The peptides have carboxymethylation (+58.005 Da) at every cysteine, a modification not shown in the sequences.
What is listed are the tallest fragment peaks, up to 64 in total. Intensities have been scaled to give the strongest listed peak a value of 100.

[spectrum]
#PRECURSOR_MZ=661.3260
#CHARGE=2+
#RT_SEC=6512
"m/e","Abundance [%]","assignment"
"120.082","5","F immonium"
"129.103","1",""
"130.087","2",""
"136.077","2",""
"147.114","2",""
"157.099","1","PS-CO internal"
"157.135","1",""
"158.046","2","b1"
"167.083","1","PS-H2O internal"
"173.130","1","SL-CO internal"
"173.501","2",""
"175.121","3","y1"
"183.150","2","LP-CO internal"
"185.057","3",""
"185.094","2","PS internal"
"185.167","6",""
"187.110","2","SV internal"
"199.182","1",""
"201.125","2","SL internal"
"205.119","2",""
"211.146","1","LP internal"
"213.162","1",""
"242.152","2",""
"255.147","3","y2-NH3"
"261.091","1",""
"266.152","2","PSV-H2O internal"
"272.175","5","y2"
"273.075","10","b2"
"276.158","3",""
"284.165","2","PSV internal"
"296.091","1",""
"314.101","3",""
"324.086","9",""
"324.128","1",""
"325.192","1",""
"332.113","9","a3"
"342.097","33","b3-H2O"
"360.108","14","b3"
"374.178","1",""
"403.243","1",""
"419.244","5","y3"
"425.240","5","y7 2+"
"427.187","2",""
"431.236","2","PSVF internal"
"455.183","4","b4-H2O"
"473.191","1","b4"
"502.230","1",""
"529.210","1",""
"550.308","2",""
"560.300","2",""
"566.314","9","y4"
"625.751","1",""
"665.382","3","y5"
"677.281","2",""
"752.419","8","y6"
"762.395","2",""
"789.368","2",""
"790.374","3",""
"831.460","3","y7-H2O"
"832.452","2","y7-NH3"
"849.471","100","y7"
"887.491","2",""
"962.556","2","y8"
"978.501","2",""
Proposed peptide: (+27.99)-EDSLPSVFFPR
Est. probability: 0.85
Could also be: another sequence or form, probability 0.15
Modifications: formylation on the N-terminus
Molecular formula: C61H88N14O19
Matched intensity: 78%
Order not fixed by the main ion series: none

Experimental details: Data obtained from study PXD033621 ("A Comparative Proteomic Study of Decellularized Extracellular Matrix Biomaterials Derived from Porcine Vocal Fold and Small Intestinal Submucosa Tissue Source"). The sample under study is from Sus scrofa. Conditions of this sample: material: small intestinal submucosa; treatment: decellularized (commercial). Protease used: trypsin. What were the spectra measured on? Orbitrap Fusion.